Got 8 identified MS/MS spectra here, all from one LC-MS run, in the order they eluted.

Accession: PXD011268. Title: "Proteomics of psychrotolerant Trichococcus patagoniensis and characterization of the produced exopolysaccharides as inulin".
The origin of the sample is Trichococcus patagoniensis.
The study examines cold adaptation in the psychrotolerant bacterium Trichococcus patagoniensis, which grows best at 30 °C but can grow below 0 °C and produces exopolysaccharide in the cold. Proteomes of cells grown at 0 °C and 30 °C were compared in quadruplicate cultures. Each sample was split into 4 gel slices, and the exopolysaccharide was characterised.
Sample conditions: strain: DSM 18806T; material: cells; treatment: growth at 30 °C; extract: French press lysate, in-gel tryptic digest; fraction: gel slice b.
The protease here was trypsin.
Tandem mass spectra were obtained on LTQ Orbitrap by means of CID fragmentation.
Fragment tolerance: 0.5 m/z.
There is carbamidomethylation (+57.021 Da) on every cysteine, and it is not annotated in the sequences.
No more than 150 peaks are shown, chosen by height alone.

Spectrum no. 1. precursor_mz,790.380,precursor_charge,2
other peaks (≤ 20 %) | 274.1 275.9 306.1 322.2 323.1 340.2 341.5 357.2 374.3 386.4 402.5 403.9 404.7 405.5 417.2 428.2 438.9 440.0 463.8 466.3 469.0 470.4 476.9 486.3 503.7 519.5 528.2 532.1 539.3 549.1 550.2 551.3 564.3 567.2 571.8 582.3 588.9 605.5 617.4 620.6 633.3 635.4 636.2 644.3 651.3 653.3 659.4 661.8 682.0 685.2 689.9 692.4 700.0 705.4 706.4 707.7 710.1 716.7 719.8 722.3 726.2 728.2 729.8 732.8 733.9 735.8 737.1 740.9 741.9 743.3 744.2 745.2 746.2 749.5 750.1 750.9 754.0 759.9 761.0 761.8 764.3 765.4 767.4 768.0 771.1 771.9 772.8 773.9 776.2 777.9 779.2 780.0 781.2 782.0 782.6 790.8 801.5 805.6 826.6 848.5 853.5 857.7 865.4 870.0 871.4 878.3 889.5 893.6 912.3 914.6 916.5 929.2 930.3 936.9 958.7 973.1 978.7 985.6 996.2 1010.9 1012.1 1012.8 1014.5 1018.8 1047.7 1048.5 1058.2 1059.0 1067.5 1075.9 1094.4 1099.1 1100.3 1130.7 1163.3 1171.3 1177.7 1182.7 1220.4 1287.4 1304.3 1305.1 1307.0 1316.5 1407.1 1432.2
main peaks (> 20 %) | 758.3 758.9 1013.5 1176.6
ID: M[Oxidation]KQYPHQFSGGQR
Confidence: 99%
From protein: Oligopeptide transport system ATP-binding protein (C8U37_10837, A0A2T5IKZ8)
Fragment annotation: 651.3 is y6, 779.2 is y7, 1013.5 is y9, 1176.6 is y10, 1304.3 is y11, 567.2 is b4, 929.2 is b7, 549.1 is b4-H2O, 539.3 is a4, 930.3 is b7 M+1, 1014.5 is y9 M+1, 1177.7 is y10 M+1, 1305.1 is y11 M+1

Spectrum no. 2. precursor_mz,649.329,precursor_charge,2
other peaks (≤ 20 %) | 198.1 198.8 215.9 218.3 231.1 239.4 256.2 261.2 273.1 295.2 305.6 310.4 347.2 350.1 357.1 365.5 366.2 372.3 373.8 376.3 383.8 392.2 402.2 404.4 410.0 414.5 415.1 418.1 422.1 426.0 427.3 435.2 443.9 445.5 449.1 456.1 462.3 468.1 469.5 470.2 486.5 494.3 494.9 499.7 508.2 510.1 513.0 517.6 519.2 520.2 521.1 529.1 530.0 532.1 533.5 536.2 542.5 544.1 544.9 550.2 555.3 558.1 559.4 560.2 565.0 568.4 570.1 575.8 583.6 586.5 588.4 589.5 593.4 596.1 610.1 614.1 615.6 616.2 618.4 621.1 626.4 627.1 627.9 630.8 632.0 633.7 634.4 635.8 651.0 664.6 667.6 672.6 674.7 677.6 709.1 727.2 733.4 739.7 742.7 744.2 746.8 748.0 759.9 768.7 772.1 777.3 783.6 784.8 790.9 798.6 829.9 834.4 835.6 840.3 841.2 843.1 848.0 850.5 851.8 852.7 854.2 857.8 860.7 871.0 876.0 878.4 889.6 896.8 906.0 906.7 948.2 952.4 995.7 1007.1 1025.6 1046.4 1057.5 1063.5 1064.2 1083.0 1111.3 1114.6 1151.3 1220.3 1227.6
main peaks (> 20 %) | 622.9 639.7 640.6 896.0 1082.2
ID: SQGEYVIVMGSK
Confidence: 99%
From protein: Glucose-1-phosphate adenylyltransferase (C8U37_105120, A0A2T5IN24)
Fragment annotation: 422.1 is y4, 521.1 is y5, 896.0 is y8, 1082.2 is y10, 1007.1 is b9, 1151.3 is b11, 198.8 is b2-NH3, 373.8 is a4, 896.8 is y8 M+1

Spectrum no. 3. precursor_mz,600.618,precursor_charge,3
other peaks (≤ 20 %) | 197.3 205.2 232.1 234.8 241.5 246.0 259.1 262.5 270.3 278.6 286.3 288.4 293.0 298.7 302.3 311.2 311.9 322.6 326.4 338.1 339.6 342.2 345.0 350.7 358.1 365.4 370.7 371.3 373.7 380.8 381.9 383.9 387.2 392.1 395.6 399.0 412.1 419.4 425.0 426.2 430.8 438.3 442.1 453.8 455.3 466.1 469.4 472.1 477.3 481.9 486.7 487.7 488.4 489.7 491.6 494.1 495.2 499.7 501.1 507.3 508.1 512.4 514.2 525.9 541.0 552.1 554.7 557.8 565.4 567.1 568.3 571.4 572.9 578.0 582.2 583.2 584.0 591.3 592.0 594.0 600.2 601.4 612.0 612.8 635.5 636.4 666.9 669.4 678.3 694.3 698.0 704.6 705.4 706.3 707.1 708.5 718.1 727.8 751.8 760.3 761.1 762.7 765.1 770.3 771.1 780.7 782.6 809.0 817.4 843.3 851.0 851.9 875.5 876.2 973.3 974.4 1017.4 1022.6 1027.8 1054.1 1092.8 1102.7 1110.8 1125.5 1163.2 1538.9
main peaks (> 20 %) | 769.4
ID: VYEADPVAAWDAHEAR
Confidence: 99%
From protein: PepS aminopeptidase (C8U37_11095, A0A2T5IK37)
Fragment annotation: 512.4 is y4, 612.0 is y11^2, 669.4 is y12^2, 769.4 is y14^2, 851.0 is y15^2, 495.2 is y4-NH3, 760.3 is y14-H2O^2, 704.6 is y13^2 or b13-H2O^2

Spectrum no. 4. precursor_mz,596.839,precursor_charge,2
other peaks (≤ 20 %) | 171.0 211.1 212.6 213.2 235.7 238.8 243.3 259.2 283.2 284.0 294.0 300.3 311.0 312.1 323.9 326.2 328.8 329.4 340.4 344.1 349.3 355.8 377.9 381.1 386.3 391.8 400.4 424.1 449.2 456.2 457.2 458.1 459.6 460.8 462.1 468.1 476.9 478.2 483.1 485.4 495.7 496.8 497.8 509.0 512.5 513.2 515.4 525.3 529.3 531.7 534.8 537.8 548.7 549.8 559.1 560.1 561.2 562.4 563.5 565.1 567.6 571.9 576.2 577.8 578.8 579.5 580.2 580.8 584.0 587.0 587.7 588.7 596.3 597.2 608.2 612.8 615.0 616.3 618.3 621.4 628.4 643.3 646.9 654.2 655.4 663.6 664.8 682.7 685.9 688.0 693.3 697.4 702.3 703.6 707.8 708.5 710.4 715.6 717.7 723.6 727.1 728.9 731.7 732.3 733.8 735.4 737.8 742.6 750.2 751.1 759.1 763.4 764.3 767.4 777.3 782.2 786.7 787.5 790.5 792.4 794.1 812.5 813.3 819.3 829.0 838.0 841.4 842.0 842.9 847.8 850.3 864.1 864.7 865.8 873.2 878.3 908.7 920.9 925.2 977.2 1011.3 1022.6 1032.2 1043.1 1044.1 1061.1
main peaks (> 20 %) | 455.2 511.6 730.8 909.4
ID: AVLPDPASLGPR
Confidence: 90%
From protein: Carboxynorspermidine dehydrogenase (C8U37_12522, A0A2T5IAU4)
Fragment annotation: 329.4 is y3, 697.4 is y7, 909.4 is y9, 455.2 is y9^2, 511.6 is y10^2, 284.0 is b3, 311.0 is y3-H2O

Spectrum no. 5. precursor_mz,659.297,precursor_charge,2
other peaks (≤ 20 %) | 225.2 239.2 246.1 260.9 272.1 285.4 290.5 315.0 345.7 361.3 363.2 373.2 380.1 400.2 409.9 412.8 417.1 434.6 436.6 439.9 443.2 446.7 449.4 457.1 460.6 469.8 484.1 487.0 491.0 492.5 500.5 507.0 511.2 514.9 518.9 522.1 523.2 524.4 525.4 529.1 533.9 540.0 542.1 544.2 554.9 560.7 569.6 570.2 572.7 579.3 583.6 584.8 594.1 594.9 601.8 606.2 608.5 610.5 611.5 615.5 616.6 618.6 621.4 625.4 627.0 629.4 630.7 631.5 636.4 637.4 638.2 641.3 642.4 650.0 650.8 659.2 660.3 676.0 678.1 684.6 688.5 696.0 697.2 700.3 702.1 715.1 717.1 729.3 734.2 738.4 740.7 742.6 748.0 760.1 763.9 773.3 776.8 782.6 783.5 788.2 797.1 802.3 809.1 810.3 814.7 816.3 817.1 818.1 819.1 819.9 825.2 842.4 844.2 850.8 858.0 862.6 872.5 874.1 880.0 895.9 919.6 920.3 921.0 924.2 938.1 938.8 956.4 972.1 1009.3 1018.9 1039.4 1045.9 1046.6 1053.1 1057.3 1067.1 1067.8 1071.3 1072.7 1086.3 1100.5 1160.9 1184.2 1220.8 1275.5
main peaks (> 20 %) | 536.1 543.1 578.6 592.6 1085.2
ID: IM[Oxidation]TYHFEFVD
Confidence: 90%
From protein: GTPase Obg (obg, A0A2T5IKC8)
Fragment annotation: 380.1 is y3, 1057.3 is y8, 529.1 is y8^2, 809.1 is b6, 938.1 is b7, 1085.2 is b8, 543.1 is b8^2, 1184.2 is b9, 592.6 is b9^2, 583.6 is b9-H2O^2, 650.0 is precursor-H2O^2, 1086.3 is b8 M+1

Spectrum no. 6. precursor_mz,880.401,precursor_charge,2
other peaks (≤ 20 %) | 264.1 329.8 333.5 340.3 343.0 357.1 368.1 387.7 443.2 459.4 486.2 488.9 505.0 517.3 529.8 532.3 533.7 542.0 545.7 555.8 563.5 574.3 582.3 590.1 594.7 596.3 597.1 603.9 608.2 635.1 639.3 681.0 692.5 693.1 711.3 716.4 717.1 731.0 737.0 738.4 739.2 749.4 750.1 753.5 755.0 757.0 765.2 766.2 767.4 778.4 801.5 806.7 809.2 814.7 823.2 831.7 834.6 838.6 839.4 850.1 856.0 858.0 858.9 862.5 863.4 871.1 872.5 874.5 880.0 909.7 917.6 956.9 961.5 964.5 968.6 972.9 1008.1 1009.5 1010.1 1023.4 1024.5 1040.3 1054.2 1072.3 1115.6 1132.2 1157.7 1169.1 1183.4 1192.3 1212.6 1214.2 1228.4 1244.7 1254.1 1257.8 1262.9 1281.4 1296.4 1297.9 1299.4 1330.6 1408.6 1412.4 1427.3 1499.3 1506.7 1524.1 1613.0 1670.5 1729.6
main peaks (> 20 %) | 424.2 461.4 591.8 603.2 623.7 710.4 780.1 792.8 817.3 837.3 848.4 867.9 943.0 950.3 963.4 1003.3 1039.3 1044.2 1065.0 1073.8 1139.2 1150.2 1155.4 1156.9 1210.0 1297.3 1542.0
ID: EMSDFFEGTLAAGADAK
Confidence: 99%
From protein: Aspartyl/glutamyl-tRNA(Asn/Gln) amidotransferase subunit B (gatB, A0A2T5IMB8)
Fragment annotation: 532.3 is y6, 603.2 is y7, 716.4 is y8, 817.3 is y9, 874.5 is y10, 1003.3 is y11, 1150.2 is y12, 1297.3 is y13, 1412.4 is y14, 1499.3 is y15, 757.0 is b6, 1044.2 is b9, 1228.4 is b11, 1299.4 is b12, 1427.3 is b14, 443.2 is y5-H2O, 739.2 is b6-H2O, 1139.2 is b10-H2O, 1281.4 is b12-H2O

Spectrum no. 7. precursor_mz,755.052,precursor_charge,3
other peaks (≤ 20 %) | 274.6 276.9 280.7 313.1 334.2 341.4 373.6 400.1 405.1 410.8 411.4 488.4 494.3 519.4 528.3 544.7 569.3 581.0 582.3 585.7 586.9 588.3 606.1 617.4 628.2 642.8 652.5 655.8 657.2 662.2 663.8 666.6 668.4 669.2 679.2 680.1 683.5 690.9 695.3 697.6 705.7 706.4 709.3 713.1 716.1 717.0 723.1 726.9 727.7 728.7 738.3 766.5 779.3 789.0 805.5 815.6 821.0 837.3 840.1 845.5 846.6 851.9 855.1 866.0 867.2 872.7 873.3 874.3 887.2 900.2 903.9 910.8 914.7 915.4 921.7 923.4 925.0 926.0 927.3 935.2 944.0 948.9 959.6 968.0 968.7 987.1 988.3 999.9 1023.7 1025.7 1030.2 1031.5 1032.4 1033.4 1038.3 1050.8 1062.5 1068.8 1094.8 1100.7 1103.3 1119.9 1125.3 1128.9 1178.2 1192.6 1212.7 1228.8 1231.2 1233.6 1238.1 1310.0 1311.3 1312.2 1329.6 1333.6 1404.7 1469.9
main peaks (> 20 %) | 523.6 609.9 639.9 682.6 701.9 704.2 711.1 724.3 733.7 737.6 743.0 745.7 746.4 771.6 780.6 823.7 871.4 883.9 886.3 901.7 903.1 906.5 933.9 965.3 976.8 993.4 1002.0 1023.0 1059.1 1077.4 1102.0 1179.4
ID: FLPNTMLDGIDISNDTVAQAK
Confidence: 90%
From protein: Putative peptidoglycan binding protein (C8U37_11755, A0A2T5IF40)
Fragment annotation: 617.4 is y6, 666.6 is y13^2, 780.6 is y15^2, 1002.0 is y19^2, 704.2 is b6, 709.3 is b13^2, 766.5 is b14^2, 959.6 is b18^2, 1023.7 is b19^2, 771.6 is y15-H2O^2

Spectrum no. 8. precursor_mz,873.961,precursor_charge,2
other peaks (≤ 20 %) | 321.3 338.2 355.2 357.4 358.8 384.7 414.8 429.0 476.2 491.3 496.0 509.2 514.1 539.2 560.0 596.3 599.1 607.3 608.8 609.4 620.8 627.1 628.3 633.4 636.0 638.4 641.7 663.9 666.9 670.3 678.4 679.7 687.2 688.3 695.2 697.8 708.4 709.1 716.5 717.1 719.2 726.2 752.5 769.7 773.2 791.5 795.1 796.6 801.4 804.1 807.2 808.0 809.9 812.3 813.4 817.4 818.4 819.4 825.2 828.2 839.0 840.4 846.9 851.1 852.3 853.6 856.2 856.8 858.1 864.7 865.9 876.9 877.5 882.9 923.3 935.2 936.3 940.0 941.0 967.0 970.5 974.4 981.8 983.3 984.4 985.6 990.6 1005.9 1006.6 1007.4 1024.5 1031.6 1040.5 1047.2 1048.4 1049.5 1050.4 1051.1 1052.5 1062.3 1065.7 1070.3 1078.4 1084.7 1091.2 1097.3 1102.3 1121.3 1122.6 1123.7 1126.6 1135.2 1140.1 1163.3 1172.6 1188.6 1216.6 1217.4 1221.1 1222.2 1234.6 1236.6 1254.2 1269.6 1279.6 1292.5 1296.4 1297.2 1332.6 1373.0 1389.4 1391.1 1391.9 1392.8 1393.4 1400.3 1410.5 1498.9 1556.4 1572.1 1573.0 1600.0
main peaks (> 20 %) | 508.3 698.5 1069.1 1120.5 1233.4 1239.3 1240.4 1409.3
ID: DLEGVIANGAEAVGLYR
Confidence: 99%
From protein: Phosphoenolpyruvate-protein phosphotransferase (C8U37_10192, A0A2T5IR09)
Fragment annotation: 338.2 is y2, 508.3 is y4, 607.3 is y5, 807.2 is y7, 935.2 is y9, 1049.5 is y10, 1120.5 is y11, 1233.4 is y12, 1332.6 is y13, 1389.4 is y14, 414.8 is b4, 514.1 is b5, 627.1 is b6, 812.3 is b8, 940.0 is b10, 1069.1 is b11, 1239.3 is b13, 1296.4 is b14, 1409.3 is b15, 1102.3 is y11-H2O, 496.0 is b5-H2O, 923.3 is b10-NH3, 1222.2 is b13-NH3, 599.1 is a6, 509.2 is y4 M+1, 628.3 is b6 M+1, 813.4 is b8 M+1, 936.3 is y9 M+1, 941.0 is b10 M+1, 1050.4 is y10 M+1, 1070.3 is b11 M+1, 1121.3 is y11 M+1, 1234.6 is y12 M+1, 1240.4 is b13 M+1, 1297.2 is b14 M+1